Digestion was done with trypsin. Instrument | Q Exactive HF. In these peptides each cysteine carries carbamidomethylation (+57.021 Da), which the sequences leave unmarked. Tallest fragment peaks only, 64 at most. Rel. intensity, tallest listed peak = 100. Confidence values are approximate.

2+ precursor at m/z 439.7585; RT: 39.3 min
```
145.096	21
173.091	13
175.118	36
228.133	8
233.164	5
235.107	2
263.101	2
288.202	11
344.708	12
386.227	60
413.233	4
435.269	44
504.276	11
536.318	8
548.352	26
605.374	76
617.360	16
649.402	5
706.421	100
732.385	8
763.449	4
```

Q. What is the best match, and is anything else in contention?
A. ATTGLFLR 99%

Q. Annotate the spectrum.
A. y1 = 175.118 | y2 = 288.202 | y3 = 435.269 | y4 = 548.352 | y5 = 605.374 | y6 = 706.421 | b2 = 173.091 | y6-18^2+ = 344.708 | a2 = 145.096